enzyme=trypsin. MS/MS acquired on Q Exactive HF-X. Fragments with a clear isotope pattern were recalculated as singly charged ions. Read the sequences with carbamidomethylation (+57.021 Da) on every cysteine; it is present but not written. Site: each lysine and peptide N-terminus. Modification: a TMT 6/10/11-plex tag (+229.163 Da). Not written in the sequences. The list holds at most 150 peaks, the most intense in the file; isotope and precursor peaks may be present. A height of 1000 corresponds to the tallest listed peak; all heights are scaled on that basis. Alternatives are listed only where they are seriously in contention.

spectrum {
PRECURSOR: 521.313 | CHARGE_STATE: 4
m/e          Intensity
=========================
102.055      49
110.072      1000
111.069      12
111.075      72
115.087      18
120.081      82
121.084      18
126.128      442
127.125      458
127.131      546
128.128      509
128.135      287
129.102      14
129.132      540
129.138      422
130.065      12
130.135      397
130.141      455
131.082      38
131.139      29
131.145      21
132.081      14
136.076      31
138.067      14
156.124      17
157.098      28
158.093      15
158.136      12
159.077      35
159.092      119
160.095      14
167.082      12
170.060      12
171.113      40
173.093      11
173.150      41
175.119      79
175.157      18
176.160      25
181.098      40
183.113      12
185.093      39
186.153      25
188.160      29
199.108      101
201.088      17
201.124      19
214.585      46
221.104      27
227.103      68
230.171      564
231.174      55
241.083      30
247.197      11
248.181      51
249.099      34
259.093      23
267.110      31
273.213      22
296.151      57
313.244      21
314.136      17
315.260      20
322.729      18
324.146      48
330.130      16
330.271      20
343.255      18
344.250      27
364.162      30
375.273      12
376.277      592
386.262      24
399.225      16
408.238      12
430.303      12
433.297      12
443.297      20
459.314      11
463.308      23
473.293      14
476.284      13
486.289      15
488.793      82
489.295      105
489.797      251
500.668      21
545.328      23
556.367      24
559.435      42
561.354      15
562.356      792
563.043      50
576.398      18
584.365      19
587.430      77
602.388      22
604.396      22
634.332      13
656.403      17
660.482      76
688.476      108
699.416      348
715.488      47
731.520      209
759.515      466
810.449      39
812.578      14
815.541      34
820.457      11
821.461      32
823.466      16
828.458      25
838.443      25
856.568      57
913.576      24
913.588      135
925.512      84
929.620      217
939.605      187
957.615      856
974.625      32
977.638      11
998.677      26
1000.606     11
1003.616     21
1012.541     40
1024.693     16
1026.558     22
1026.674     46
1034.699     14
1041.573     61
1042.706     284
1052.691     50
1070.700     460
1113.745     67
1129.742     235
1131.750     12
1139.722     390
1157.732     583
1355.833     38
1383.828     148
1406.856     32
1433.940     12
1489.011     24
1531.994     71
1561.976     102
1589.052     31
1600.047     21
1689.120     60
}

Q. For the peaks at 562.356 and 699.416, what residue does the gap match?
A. Observed 137.060, residue mass 137.059, matched to histidine (H).

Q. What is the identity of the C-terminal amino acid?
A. Lysine, symbol K.

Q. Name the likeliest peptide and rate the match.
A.
- KTAPTLSPEHWK: confident, 99%

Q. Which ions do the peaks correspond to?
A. y1+ (376.277) | y2+ (562.356) | y3+ (699.416) | y4+ (828.458) | y5+ (925.512) | y6+ (1012.541) | b1+ (587.430) | b2+ (688.476) | b3+ (759.515) | b4+ (856.568) | b5+ (957.615) | b6+ (1070.700) | b7+ (1157.732) | b9+ (1383.828) | y2-NH3+ (545.328) | y4-H2O+ (810.449) | b5-H2O+ (939.605) | b6-H2O+ (1052.691) | b7-H2O+ (1139.722) | a1+ (559.435) | a2+ (660.482) | a3+ (731.520) | a5+ (929.620) | a6+ (1042.706) | a7+ (1129.742) | a9+ (1355.833) | int. SP-CO (157.098) | int. SP-H2O (167.082) | int. PT-CO (171.113) | int. TA (173.093) | int. PT-H2O (181.098) | int. LS-H2O (183.113) | int. SP (185.093) | int. PT (199.108) | int. LS (201.124) | int. PE (227.103) | int. EH-H2O (249.099) | int. EH (267.110) | int. HW-CO (296.151) | int. SPE (314.136) | int. HW (324.146) | int. PEH (364.162) | int. PTLS (399.225) | Imm-E (102.055) | Imm-H (110.072) | Imm-W (159.092) | tag ion (230.171) | reporter ion (126.128) | reporter ion (127.125) | reporter ion (127.131) | reporter ion (128.128) | reporter ion (128.135) | reporter ion (129.132) | reporter ion (129.138) | reporter ion (130.135) | reporter ion (130.141) | reporter ion (131.139) | reporter ion (131.145) | Imm-H iso1 (111.075) | Imm-W iso1 (160.095) | tag ion iso1 (231.174)

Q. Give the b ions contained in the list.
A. b1, b2, b3, b4, b5, b6, b7 and b9.